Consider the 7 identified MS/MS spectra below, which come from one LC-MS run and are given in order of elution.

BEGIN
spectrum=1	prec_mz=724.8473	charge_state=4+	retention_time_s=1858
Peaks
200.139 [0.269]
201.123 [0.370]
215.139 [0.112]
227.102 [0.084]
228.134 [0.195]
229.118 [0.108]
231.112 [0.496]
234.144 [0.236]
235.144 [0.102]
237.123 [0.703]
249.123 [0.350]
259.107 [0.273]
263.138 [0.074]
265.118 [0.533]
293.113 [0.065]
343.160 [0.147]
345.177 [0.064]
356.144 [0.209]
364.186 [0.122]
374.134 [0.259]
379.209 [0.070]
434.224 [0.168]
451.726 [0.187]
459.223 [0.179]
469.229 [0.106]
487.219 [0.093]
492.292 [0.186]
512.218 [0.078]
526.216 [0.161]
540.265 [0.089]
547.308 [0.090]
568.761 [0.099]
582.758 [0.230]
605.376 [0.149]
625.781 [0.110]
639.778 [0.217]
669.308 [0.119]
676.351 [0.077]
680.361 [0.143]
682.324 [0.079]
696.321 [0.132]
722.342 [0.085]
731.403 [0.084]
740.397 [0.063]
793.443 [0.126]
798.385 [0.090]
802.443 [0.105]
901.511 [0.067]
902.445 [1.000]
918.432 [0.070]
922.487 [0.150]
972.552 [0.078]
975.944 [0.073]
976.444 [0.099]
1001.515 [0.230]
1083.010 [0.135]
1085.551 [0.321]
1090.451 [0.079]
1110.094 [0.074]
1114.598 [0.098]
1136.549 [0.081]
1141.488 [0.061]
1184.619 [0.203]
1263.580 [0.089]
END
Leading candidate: EFDINITIDHC[+57.0215]TEGHLVPEEIAESK, probable
Theoretical neutral mass: 2895.3597 Da | Precursor error: +0.2 ppm | Share of listed intensity explained: 39%
Assigned peaks: {"y2": 234.144, "a2": 249.123, "b2-H2O": 259.107, "internal-DIN": 343.160, "y3-H2O": 345.177, "internal-PEE": 356.144, "b3-H2O": 374.134, "y4": 434.224, "y8^2+": 451.726, "internal-PEEI": 469.229, "b4-H2O": 487.219, "internal-PEEIA": 540.265, "y5": 547.308, "internal-PEEIAE": 669.308, "y6": 676.351, "y19^3+": 722.342, "y8": 902.445, "y16^2+": 918.432, "y17^2+": 975.944, "y17^2+ isotope": 976.444, "y9": 1001.515, "y19^2+": 1083.010, "y10": 1114.598}
Likely also present: SGETEDATIADIAVATNAGQIK (3+, m/z 725.70): y7 731.403, y8 802.443, y9 901.511, y10 972.552, b11 1090.451

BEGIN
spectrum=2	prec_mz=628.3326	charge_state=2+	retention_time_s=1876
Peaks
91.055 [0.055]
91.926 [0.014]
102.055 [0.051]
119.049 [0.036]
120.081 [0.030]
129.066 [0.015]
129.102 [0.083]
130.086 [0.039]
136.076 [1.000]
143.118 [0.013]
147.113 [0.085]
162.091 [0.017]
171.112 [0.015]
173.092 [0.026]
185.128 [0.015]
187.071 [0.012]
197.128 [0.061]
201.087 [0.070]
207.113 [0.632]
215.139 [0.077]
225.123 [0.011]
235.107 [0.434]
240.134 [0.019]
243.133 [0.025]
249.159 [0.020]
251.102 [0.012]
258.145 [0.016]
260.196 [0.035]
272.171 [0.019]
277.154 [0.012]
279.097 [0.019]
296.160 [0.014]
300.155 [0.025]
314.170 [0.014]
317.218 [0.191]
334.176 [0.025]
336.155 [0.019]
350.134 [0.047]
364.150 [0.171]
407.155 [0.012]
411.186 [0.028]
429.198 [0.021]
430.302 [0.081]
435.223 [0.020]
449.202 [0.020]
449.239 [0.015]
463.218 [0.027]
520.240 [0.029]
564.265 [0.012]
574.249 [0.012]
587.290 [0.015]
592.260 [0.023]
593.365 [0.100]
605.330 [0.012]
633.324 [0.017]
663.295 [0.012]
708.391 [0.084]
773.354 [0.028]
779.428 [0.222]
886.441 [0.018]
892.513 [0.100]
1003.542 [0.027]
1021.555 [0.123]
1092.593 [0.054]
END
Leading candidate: YAEIADYIGLK, secure
Theoretical neutral mass: 1254.6496 Da | Precursor error: +0.8 ppm | Share of listed intensity explained: 89%
Assigned peaks: {"imm(E)": 102.055, "y1-H2O": 129.102, "y1-NH3": 130.086, "imm(Y)": 136.076, "internal-IG-CO": 143.118, "y1": 147.113, "internal-IG": 171.112, "internal-AE-CO": 173.092, "internal-IA": 185.128, "internal-AD": 187.071, "internal-AE": 201.087, "a2": 207.113, "internal-EI-CO": 215.139, "internal-EI-H2O": 225.123, "b2": 235.107, "internal-EI": 243.133, "internal-YI-CO": 249.159, "internal-DY-CO": 251.102, "y2": 260.196, "internal-YI": 277.154, "internal-DY": 279.097, "internal-AEI-H2O": 296.160, "internal-IAD": 300.155, "internal-AEI": 314.170, "y3": 317.218, "internal-YIG": 334.176, "a3": 336.155, "internal-ADY": 350.134, "b3": 364.150, "internal-EIAD": 429.198, "y4": 430.302, "internal-DYIG": 449.202, "internal-IADY": 463.218, "y5": 593.365, "b6": 663.295, "y6": 708.391, "y7": 779.428, "y8": 892.513, "y9-H2O": 1003.542, "y9": 1021.555, "y10": 1092.593}
Likely also present: GVTLIADWEPR (2+, m/z 628.83): b3 258.145, y2 272.171, y4 587.290, y6 773.354, y7 886.441

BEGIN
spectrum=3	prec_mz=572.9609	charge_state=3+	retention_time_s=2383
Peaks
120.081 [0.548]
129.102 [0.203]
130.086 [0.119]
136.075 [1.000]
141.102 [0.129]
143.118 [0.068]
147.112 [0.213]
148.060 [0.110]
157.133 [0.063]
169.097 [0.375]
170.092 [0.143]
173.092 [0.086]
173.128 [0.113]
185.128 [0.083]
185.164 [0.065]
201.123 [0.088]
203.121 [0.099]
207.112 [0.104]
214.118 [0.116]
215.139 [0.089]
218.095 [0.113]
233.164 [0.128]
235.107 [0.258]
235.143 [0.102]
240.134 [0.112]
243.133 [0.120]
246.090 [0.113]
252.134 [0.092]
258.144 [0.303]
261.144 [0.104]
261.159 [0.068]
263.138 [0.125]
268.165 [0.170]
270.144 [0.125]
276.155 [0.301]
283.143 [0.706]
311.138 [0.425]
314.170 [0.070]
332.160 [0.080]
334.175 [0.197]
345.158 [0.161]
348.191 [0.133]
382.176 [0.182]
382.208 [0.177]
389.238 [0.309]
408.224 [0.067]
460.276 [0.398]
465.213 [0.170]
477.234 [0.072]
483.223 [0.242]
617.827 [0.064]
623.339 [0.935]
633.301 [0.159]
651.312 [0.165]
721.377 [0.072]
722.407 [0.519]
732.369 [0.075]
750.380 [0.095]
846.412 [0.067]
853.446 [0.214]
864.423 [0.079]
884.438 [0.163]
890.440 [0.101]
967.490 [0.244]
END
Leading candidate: YFATPAVNMVYALEK, secure
Theoretical neutral mass: 1715.8593 Da | Precursor error: +0.9 ppm | Share of listed intensity explained: 87%
Assigned peaks: {"imm(F)": 120.081, "y1-H2O": 129.102, "y1-NH3": 130.086, "imm(Y)": 136.075, "internal-PA-CO": 141.102, "y1": 147.112, "internal-AL-CO": 157.133, "internal-PA": 169.097, "internal-AT": 173.092, "internal-AL": 185.128, "internal-YA-CO": 207.112, "internal-VN": 214.118, "internal-LE-CO": 215.139, "internal-NM-CO": 218.095, "internal-YA": 235.107, "internal-VY-CO": 235.143, "internal-LE": 243.133, "internal-NM": 246.090, "internal-ATP-H2O": 252.134, "y2-H2O": 258.144, "internal-VY": 263.138, "internal-PAV": 268.165, "internal-ATP": 270.144, "y2": 276.155, "a2": 283.143, "b2": 311.138, "internal-ALE": 314.170, "internal-VYA": 334.175, "internal-VNM": 345.158, "internal-YAL": 348.191, "b3": 382.176, "internal-PAVN": 382.208, "y3": 389.238, "y4": 460.276, "b4-H2O": 465.213, "internal-YALE": 477.234, "b4": 483.223, "y11^2+": 617.827, "y5": 623.339, "b6-H2O": 633.301, "b6": 651.312, "y6": 722.407, "b7-H2O": 732.369, "b7": 750.380, "b8-H2O": 846.412, "y7": 853.446, "b8": 864.423, "y8": 967.490}

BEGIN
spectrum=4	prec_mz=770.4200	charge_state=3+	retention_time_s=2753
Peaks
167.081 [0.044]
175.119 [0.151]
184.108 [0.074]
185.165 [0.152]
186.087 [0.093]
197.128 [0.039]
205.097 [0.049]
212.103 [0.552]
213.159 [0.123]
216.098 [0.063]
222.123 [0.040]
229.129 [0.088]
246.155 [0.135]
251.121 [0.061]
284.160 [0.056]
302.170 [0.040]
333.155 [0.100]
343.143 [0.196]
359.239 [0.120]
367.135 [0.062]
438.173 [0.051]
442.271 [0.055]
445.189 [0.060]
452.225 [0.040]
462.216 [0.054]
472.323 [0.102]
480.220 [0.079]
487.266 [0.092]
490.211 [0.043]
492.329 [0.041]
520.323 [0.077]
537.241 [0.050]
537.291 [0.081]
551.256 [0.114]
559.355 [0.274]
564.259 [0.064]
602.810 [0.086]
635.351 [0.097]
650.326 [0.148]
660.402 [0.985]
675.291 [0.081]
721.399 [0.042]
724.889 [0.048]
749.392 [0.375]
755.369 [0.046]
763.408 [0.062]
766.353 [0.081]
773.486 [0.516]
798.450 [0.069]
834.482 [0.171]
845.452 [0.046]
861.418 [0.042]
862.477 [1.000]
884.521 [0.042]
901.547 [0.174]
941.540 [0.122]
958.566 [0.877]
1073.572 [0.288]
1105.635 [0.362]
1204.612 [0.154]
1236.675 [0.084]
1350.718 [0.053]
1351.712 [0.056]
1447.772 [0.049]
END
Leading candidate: VIVAHDNIPNMFGQITSLIAR, secure
Theoretical neutral mass: 2308.2362 Da | Precursor error: +0.9 ppm | Share of listed intensity explained: 87%
Assigned peaks: {"y1": 175.119, "internal-PN-CO": 184.108, "a2": 185.165, "internal-GQ": 186.087, "internal-FG": 205.097, "internal-PN": 212.103, "b2": 213.159, "y2-NH3": 229.129, "y2": 246.155, "internal-ITS-H2O": 284.160, "internal-ITS": 302.170, "internal-FGQ": 333.155, "internal-PNM": 343.143, "y3": 359.239, "internal-HDN": 367.135, "internal-AHDN": 438.173, "y8-H2O^2+": 442.271, "y4": 472.323, "internal-HDNI": 480.220, "internal-PNMF": 490.211, "a5": 492.329, "b5": 520.323, "b10^2+": 537.291, "y5": 559.355, "b11^2+": 602.810, "b6": 635.351, "y6": 660.402, "internal-PNMFGQ": 675.291, "a7": 721.399, "b7": 749.392, "y7": 773.486, "a8": 834.482, "b8-NH3": 845.452, "b8": 862.477, "y8-NH3": 884.521, "y8": 901.547, "y9-NH3": 941.540, "y9": 958.566, "b10": 1073.572, "y10": 1105.635, "b11": 1204.612, "y11": 1236.675, "y12": 1350.718, "y12 isotope": 1351.712, "y13": 1447.772}

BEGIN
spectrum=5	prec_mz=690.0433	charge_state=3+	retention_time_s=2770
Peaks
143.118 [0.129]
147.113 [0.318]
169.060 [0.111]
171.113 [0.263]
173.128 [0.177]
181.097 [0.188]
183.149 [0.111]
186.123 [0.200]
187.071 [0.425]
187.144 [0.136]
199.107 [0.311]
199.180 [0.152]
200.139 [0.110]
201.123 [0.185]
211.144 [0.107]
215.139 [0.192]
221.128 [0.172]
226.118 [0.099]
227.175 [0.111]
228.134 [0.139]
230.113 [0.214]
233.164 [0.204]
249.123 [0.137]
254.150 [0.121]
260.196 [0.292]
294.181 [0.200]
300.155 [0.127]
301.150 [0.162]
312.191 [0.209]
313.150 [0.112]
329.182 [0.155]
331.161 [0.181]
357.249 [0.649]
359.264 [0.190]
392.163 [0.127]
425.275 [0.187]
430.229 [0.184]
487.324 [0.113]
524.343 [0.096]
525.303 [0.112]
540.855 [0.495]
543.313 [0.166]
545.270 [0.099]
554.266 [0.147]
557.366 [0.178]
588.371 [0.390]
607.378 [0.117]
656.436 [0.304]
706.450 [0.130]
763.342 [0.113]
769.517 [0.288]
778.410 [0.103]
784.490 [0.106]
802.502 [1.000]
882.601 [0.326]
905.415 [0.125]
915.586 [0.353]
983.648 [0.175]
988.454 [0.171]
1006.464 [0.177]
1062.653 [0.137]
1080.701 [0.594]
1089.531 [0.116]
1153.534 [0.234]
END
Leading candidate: GKDPFM[+15.9949]AAATFILTTQVLK, secure
Theoretical neutral mass: 2067.1074 Da | Precursor error: +0.3 ppm | Share of listed intensity explained: 38%
Assigned peaks: {"y1": 147.113, "b2": 186.123, "y2": 260.196, "b3": 301.150, "internal-TTQ-H2O": 313.150, "internal-TQV": 329.182, "internal-TTQ": 331.161, "y3": 359.264, "internal-PFM[+15.9949]": 392.163, "internal-TTQV": 430.229, "y4": 487.324, "b5": 545.270, "y5": 588.371, "b7": 763.342, "y7-H2O": 784.490, "y7": 802.502, "b9": 905.415, "y8": 915.586, "b10-H2O": 988.454, "b10": 1006.464, "y9": 1062.653, "b11-CH4SO": 1089.531, "b11": 1153.534}
Likely also present: EGIPTLLVSIPLK (2+, m/z 690.43): b2 187.071, b3 300.155, y3 357.249, y5 557.366, y6 656.436, y7 769.517, y8 882.601, y9 983.648, y10 1080.701

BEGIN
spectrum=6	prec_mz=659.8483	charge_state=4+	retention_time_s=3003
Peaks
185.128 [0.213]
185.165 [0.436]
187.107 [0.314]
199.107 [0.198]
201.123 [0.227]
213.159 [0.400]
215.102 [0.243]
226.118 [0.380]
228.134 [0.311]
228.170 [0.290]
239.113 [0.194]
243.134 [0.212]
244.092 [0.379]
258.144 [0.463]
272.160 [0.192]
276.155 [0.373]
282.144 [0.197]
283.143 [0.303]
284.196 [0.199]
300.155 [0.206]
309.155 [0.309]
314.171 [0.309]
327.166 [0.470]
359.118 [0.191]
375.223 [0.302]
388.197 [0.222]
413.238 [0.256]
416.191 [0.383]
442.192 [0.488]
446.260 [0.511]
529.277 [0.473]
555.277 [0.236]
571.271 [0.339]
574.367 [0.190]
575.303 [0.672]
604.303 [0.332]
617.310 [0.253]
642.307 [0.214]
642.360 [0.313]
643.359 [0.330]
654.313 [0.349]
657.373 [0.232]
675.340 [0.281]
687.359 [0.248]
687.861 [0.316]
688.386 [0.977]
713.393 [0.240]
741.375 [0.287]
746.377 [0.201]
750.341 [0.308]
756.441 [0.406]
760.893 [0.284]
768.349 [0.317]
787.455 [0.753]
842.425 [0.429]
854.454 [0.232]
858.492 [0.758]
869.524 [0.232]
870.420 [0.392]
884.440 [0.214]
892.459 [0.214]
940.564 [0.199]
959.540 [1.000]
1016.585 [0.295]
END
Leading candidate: VDAGDIVALVYFNNENTLNSALKR, probable
Theoretical neutral mass: 2635.3606 Da | Precursor error: +1.3 ppm | Share of listed intensity explained: 17%
Assigned peaks: {"a2": 187.107, "b2": 215.102, "a3": 258.144, "b6": 571.271, "y5": 574.367, "y12^2+": 687.359, "y12^2+ isotope": 687.861, "b8": 741.375, "y13^2+": 760.893, "y14^2+": 842.425, "b9": 854.454, "y9": 1016.585}

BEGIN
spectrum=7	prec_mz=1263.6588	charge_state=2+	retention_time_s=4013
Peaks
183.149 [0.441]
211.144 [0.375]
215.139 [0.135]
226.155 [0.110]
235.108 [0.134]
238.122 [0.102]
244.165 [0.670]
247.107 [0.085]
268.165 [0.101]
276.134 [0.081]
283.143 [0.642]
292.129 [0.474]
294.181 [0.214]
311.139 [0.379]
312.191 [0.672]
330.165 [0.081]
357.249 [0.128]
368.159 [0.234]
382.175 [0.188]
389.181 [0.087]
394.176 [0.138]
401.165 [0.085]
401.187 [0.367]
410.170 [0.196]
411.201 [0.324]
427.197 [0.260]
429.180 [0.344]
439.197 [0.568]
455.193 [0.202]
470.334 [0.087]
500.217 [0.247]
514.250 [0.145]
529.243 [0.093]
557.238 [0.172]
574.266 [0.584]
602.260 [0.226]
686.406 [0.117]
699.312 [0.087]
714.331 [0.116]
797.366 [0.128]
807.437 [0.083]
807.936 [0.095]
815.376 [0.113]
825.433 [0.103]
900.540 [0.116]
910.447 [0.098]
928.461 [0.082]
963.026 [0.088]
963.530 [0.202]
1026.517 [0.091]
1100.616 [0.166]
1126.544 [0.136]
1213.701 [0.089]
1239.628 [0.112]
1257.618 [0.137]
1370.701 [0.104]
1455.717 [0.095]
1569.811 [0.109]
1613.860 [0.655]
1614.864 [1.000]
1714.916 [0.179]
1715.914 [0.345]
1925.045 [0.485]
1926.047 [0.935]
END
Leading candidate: FYAGYPITPSSEIAETLSELLPK, secure
Theoretical neutral mass: 2525.2941 Da | Precursor error: +3.5 ppm | Share of listed intensity explained: 67%
Assigned peaks: {"y2-H2O": 226.155, "y2": 244.165, "a2": 283.143, "internal-YAG": 292.129, "internal-PIT-H2O": 294.181, "b2": 311.139, "internal-PIT": 312.191, "internal-SEI": 330.165, "y3": 357.249, "b3": 382.175, "internal-AGYP": 389.181, "internal-PSSE": 401.165, "a4": 411.201, "b4": 439.197, "internal-YAGY": 455.193, "y4": 470.334, "internal-PSSEI": 514.250, "a5": 574.266, "b5": 602.260, "y6": 686.406, "b6": 699.312, "y15^2+": 807.437, "y15^2+ isotope": 807.936, "y8": 900.540, "y18^2+": 963.026, "y10": 1100.616, "y11": 1213.701, "y15": 1613.860, "y15 isotope": 1614.864, "y16": 1714.916, "y16 isotope": 1715.914, "y18": 1925.045, "y18 isotope": 1926.047}

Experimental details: Cells separated from substrate by centrifugation, bead-beating lysis, SDS-PAGE with each lane cut into 16 slices, in-gel trypsin digestion, C18 desalting; nanoLC-MS/MS on Q Exactive, 90 min gradient, data-dependent top-10, label-free quantification. The sample: organism: SEM1b microbial consortium (Ruminiclostridium thermocellum, Coprothermobacter proteolyticus, Methanothermobacter thermautotrophicus and others); material: cells from culture; medium: spruce cellulose medium; time: 18 h. Proteins were cut into peptides with trypsin. The instrument in this experiment was Q Exactive; ions were fragmented by HCD.